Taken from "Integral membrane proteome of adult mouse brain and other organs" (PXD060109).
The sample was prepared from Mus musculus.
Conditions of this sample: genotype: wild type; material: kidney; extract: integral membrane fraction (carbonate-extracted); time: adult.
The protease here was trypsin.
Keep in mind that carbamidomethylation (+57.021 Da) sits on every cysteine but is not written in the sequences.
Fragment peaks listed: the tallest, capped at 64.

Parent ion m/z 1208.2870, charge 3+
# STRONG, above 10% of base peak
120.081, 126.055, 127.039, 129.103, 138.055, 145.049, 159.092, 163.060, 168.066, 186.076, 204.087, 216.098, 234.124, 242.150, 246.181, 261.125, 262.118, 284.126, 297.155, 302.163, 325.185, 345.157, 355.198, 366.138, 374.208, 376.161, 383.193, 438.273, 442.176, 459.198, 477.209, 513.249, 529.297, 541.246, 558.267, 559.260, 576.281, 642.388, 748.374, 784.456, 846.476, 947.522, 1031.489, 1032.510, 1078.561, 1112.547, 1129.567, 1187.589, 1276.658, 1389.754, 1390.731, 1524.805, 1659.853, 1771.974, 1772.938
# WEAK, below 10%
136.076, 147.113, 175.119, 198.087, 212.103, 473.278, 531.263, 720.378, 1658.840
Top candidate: NFNTVPYIVGINKQECGWLLPTMTGFLPADVK
P(correct): 90%
Mods: only the fixed ones | Formula: C167H256N40O46S2 | Intensity explained: 53% | Bond coverage: 13 of 31 | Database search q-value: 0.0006 | Protein match: Carboxylesterase 1F (Ces1f, Q91WU0) | Species: Mus musculus | Precursor neutral mass: 3621.839 Da | Stretches of unproven order: N1-F2, P6-L19, P21-T22, G25-F26, P28-D30
Assigned peaks: F immonium 120.081, y_1-H2O 129.103, Y immonium 136.076, y_1 147.113, W immonium 159.092, int(NT-H2O) 198.087, int(NT) 216.098, a_2 234.124, y_2 246.181, int(PY) 261.125, b_2 262.118, int(PAD) 284.126, int(PYI) 374.208, b_3 376.161, int(PADV) 383.193, b_4-H2O 459.198, int(VPYI) 473.278, b_4 477.209, y_5 529.297, y_10-NH3(2+) 531.263, b_5-H2O 558.267, b_5 576.281, y_6 642.388, y_8 846.476, y_9 947.522, y_10 1078.561, y_12 1276.658, y_13 1389.754